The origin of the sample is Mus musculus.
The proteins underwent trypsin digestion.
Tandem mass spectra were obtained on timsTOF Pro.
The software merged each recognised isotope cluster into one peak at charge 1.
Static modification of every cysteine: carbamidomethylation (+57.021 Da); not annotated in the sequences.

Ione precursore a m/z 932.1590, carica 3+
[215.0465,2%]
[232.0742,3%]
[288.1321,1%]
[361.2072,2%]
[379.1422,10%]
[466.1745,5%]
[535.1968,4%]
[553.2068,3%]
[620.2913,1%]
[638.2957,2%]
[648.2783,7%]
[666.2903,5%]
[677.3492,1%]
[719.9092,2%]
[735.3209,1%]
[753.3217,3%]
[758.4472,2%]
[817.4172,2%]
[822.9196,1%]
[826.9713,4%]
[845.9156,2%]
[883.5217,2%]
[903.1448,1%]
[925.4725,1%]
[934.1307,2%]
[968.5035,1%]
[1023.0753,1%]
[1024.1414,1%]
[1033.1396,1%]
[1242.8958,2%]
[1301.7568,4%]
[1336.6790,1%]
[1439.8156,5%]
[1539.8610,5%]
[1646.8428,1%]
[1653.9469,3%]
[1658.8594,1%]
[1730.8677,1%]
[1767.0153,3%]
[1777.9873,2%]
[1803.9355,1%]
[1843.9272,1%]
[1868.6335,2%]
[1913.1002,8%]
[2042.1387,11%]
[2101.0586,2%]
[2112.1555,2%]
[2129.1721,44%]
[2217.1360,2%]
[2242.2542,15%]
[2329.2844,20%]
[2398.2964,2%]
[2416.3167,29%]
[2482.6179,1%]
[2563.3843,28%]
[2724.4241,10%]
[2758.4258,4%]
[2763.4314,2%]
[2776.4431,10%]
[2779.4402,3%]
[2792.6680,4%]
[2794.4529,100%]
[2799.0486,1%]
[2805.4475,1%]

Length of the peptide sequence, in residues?
Length: 25 residues.

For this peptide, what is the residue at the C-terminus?
Arginine, R.

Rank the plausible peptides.
1. ACFSSISEFLLTHPVLSFGIQVVSR (high, 99%)

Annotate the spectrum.
prec 2794.4529 | y19 2129.1721 | y22 2416.3167 | y23 2563.3843 | y21 2329.2844 | y20 2242.2542 | y18 2042.1387 | b3 379.1422 | y17 1913.1002 | b6-H2O 648.2783 | b4 466.1745 | y14 1539.8610 | b6 666.2903 | y15++ 826.9713 | y12 1301.7568 | b5-H2O 535.1968 | b2 232.0742 | b7 753.3217 | b5 553.2068 | y22-H2O 2398.2964 | y13++ 719.9092 | a6 638.2957 | y19-NH3 2112.1555 | y7 758.4472 | y16++ 883.5217

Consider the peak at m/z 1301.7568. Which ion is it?
m/z 1301.7568 is due to y12, that is, the last 12 residues (PVLSFGIQVVSR), charge 1+.

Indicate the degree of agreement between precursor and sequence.
The error is +1.0 ppm relative to the theoretical m/z of 932.1581.

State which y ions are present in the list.
y7, y12, y13, y14, y15, y16, y17, y18, y19, y20, y21, y22 and y23.